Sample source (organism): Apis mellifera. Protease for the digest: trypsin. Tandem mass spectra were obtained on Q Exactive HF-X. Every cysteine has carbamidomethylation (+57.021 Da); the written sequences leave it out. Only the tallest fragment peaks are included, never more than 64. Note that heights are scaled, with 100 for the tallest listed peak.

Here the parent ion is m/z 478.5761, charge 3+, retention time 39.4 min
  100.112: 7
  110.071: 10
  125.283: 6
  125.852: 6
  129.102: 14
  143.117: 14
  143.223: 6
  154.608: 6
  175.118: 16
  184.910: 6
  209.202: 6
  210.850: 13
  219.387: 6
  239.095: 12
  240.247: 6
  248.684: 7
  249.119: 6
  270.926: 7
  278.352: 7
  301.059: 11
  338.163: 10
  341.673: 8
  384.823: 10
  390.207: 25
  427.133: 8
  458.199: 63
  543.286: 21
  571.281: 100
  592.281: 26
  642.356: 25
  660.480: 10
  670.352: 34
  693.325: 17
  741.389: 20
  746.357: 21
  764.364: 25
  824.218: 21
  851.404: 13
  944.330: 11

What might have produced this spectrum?
- RDGEIVATW(ox)TNR (prob. 0.90)

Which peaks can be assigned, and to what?
m/z 175.118: y1
m/z 338.163: y5-H2O^2
m/z 390.207: y3
m/z 458.199: b4
m/z 543.286: a5
m/z 571.281: b5
m/z 592.281: y4
m/z 642.356: a6
m/z 670.352: b6
m/z 693.325: y5
m/z 741.389: b7
m/z 746.357: y6-H2O
m/z 764.364: y6

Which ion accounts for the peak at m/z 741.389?
m/z 741.389 corresponds to b7, i.e. the first 7 residues (RDGEIVA), charge 1+.